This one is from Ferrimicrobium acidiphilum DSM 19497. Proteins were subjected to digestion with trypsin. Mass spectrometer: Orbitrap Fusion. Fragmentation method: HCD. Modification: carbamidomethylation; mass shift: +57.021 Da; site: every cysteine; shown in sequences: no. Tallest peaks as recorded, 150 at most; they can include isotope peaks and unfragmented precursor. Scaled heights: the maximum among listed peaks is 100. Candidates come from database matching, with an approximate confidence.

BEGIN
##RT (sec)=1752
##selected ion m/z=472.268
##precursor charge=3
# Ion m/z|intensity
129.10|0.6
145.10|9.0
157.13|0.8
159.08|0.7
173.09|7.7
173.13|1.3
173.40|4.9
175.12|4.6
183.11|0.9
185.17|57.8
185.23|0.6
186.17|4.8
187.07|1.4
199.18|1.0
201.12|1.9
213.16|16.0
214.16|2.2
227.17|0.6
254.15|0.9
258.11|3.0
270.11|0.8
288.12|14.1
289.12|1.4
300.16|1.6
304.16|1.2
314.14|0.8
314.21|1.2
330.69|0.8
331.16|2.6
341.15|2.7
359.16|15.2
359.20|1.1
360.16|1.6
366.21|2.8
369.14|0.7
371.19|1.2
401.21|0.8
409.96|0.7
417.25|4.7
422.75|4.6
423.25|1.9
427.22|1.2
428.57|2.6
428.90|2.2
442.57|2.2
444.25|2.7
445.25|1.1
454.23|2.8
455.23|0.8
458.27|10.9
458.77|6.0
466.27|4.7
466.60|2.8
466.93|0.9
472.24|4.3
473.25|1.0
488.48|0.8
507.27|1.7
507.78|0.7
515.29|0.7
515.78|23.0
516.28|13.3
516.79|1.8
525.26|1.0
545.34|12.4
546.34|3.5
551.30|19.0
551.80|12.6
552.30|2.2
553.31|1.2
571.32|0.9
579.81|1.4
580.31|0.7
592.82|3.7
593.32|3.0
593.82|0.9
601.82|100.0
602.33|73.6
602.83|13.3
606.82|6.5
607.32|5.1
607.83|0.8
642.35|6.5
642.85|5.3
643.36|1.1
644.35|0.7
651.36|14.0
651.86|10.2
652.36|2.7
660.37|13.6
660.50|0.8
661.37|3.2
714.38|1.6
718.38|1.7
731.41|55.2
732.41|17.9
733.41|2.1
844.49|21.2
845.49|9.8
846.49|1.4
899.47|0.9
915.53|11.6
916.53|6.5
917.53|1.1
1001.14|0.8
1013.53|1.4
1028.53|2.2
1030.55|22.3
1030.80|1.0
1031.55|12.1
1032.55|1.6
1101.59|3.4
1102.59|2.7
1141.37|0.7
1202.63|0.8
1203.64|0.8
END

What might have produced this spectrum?
LVTAN[+0.9840]AIADKLER (prob. 99%)

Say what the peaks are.
175.12 [y1]; 304.16 [y2]; 417.25 [y3]; 545.34 [y4]; 660.37 [y5]; 330.69 [y5^2+]; 731.41 [y6]; 366.21 [y6^2+]; 844.49 [y7]; 422.75 [y7^2+]; 915.53 [y8]; 458.27 [y8^2+]; 1030.55 [y9]; 515.78 [y9^2+]; 1101.59 [y10]; 551.30 [y10^2+]; 601.82 [y11^2+]; 651.36 [y12^2+]; 213.16 [b2]; 314.21 [b3]; 642.35 [y5-18]; 714.38 [y6-17]; 1013.53 [y9-17]; 507.27 [y9-17^2+]; 592.82 [y11-18^2+]; 185.17 [a2]; 466.27 [precursor-18^3+]; 145.10 [internal TA-28]; 159.08 [internal AN[+0.9840]-28]; 173.09 [internal TA]; 173.13 [internal VT-28]; 183.11 [internal VT-18]; 187.07 [internal AN[+0.9840]]; 201.12 [internal VT]; 258.11 [internal AN[+0.9840]A]; 270.11 [internal TAN[+0.9840]-18]; 288.12 [internal TAN[+0.9840]]; 300.16 [internal N[+0.9840]AI]; 359.16 [internal TAN[+0.9840]A]; 371.19 [internal AN[+0.9840]AI]; 186.17 [a2 isotope]; 214.16 [b2 isotope]; 289.12 [internal TAN[+0.9840] isotope]; 360.16 [internal TAN[+0.9840]A isotope]; 423.25 [y7^2+ isotope]; 458.77 [y8^2+ isotope]; 466.60 [precursor-18^3+ isotope]; 466.93 [precursor-18^3+ 2nd isotope]; 507.78 [y9-17^2+ isotope]; 516.28 [y9^2+ isotope]; 516.79 [y9^2+ 2nd isotope]; 546.34 [y4 isotope]; 551.80 [y10^2+ isotope]; 552.30 [y10^2+ 2nd isotope]; 593.32 [y11-18^2+ isotope]; 593.82 [y11-18^2+ 2nd isotope]; 602.33 [y11^2+ isotope]; 602.83 [y11^2+ 2nd isotope]; 643.36 [y5-18 isotope]; 651.86 [y12^2+ isotope]; 652.36 [y12^2+ 2nd isotope]; 661.37 [y5 isotope]; 732.41 [y6 isotope]; 733.41 [y6 2nd isotope]; 845.49 [y7 isotope]; 846.49 [y7 2nd isotope]; 916.53 [y8 isotope]; 917.53 [y8 2nd isotope]; 1031.55 [y9 isotope]; 1032.55 [y9 2nd isotope]; 1102.59 [y10 isotope]